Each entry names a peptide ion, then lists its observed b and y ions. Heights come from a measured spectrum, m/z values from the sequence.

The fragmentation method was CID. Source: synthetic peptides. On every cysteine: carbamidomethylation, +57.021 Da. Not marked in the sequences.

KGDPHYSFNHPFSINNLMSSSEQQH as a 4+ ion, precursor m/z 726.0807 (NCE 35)
268.135	1	b5 2+
271.122	1	y4 2+
284.135	1	y2
301.151	5	b3
311.480	1	b8 3+
314.638	1	y5 2+
349.495	1	b9 3+
358.154	2	y6 2+
393.182	1	b7 2+
395.181	2	b10 3+
398.203	1	b4
401.670	5	y7 2+
412.194	2	y3
427.532	1	b11 3+
467.190	6	y8 2+
535.262	1	b5
541.237	10	y4
543.260	2	b14 3+
581.274	7	b15 3+
592.268	4	b10 2+
628.269	16	y5
656.983	92	b17 3+
657.299	92	y17 3+
694.317	6	y12 2+
698.326	10	b6
700.663	19	b18 3+
714.328	13	b12 2+
715.301	15	y6
729.674	1	b19 3+
735.332	1	y19 3+
737.833	2	y13 2+
758.685	6	b20 3+
785.358	4	b7
787.695	5	b21 3+
802.333	54	y7
811.367	1	y14 2+
814.386	3	b14 2+
830.710	1	b22 3+
835.373	3	y21 3+
867.724	9	y22 3+
871.408	15	b15 2+
873.396	12	b23 3+
906.066	1	y23 3+
925.073	4	y24 3+
928.423	100	y16 2+
928.429	100	b16 2+
932.426	3	b8
933.373	32	y8
984.971	81	b17 2+
985.445	81	y17 2+
1046.457	1	y9
1046.469	1	b9
1050.491	17	b18 2+
1094.007	2	b19 2+
1102.495	1	y19 2+
1137.523	1	b20 2+
1160.500	1	y10
1183.528	1	b10
1245.561	1	b22 2+
1252.556	1	y21 2+
1274.543	1	y11
1280.581	1	b11
1309.590	1	b23 2+
1387.107	1	y24 2+
1621.728	1	y14

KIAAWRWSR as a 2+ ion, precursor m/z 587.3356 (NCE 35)
175.119	14	y1
242.186	7	b2
262.151	5	y2
313.223	9	b3
384.261	5	b4
431.228	12	y6 2+
448.230	15	y3
466.746	19	y7 2+
500.280	11	b8 2+
523.288	42	y8 2+
570.340	100	b5
726.441	13	b6
790.411	9	y5
861.448	7	y6
912.520	6	b7
932.485	17	y7
999.552	43	b8
1045.569	17	y8

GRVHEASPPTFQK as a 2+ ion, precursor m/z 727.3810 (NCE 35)
214.130	1	b2
275.171	6	y2
313.198	3	b3
359.200	1	y6 2+
369.188	3	b7 2+
402.716	1	y7 2+
417.714	2	b8 2+
422.240	16	y3
438.235	3	y8 2+
450.257	21	b4
466.241	6	b9 2+
502.756	3	y9 2+
516.765	12	b10 2+
523.287	6	y4
571.285	26	y10 2+
579.300	35	b5
590.299	24	b11 2+
620.340	16	y5
650.337	48	b6
654.328	58	b12 2+
717.393	100	y6
737.369	82	b7
804.425	28	y7
834.422	6	b8
875.462	25	y8
931.474	3	b9
1004.505	14	y9
1032.522	24	b10
1141.564	6	y10
1179.591	45	b11
1240.632	8	y11
1307.649	23	b12
1396.733	1	y12

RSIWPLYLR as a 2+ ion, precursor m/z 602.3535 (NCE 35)
175.119	22	y1
244.140	7	b2
272.156	5	b4 2+
288.203	6	y2
320.682	11	b5 2+
331.205	3	y5 2+
357.224	12	b3
377.224	3	b6 2+
424.245	2	y6 2+
451.266	10	y3
458.756	8	b7 2+
480.787	2	y7 2+
515.298	19	b8 2+
543.304	65	b4
564.350	6	y4
640.357	4	b5
661.403	71	y5
753.441	91	b6
847.482	44	y6
916.504	85	b7
960.567	47	y7
1029.588	93	b8
1047.599	100	y8

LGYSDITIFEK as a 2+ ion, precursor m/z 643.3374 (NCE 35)
276.155	6	y2
319.181	1	y5 2+
334.176	12	b3
421.208	9	b4
423.224	56	y3
433.237	1	y7 2+
476.753	1	y8 2+
536.235	49	b5
536.308	49	y4
558.285	79	y9 2+
586.795	2	y10 2+
637.356	48	y5
649.319	3	b6
750.367	50	b7
750.440	50	y6
863.451	11	b8
865.467	63	y7
952.499	100	y8
1010.519	5	b9
1115.562	31	y9
1139.562	8	b10
1172.583	31	y10

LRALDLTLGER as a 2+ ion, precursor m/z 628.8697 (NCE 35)
270.192	5	b2
285.174	2	b5 2+
288.161	1	y5 2+
304.162	1	y2
341.230	2	b3
361.183	3	y3
392.240	1	b7 2+
402.217	1	y7 2+
448.782	1	b8 2+
454.314	4	b4
474.267	4	y4
477.293	1	b9 2+
494.277	1	y9 2+
569.341	88	b5
572.328	5	y10 2+
575.315	7	y5
682.425	4	b6
688.399	100	y6
783.472	5	b7
803.426	12	y7
896.556	9	b8
916.510	7	y8
953.578	5	b9
987.547	28	y9
1082.620	20	b10
1143.648	1	y10

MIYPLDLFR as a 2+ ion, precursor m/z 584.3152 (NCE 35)
175.119	1	y1
245.132	32	b2
322.187	2	y2
332.195	1	y5 2+
380.721	3	y6 2+
408.195	34	b3
435.271	3	y3
462.253	79	y7 2+
505.248	1	b4
518.795	1	y8 2+
550.298	2	y4
618.332	1	b5
663.382	2	y5
733.359	2	b6
760.435	100	y6
846.443	2	b7
923.499	99	y7
993.511	1	b8
1036.583	4	y8